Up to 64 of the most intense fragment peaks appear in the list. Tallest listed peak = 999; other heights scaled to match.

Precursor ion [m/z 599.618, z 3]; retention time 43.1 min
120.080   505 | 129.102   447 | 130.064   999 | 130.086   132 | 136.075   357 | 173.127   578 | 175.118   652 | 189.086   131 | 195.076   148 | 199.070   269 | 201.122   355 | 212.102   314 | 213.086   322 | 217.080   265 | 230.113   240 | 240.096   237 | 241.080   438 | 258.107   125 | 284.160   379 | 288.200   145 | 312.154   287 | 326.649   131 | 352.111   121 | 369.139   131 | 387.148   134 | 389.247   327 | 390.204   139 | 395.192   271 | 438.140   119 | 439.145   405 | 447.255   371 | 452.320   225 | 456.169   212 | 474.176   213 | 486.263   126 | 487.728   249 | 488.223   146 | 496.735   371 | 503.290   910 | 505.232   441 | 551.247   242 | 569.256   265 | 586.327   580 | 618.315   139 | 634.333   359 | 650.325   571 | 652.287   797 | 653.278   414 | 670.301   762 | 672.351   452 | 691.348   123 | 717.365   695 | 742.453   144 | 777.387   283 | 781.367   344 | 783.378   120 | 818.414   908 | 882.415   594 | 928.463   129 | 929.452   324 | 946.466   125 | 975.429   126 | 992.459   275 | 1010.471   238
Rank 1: QEESITVQTMM[+15.9949]NTLR
Estimated probability: 0.60
Other contenders: QEESITVQTM[+15.9949]MNTLR 0.40
Localization is not certain.
Neutral mass: 1795.832 Da
Identified fragments (first sequence):
y4 503.290
y7-CH4SO 818.414
b6-H2O 670.301
y6-CH4SO 717.365
y1 175.118
y7 882.415
y5-CH4SO 586.327
y5 650.325
b2-NH3 241.080
y8-H2O 2+ 496.735
y6 781.367
y3 389.247
y8-H2O 992.459
b5-H2O 569.256
a2 230.113
y8 1010.471
b2-H2O 240.096
b4 474.176
b4-H2O 456.169
y2 288.200
b3 387.148
b3-H2O 369.139
y4-NH3 486.263
y8-CH4SO 946.466
b2 258.107

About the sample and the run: This one is from Homo sapiens. For digestion, trypsin was used. The spectra were recorded with HCD fragmentation.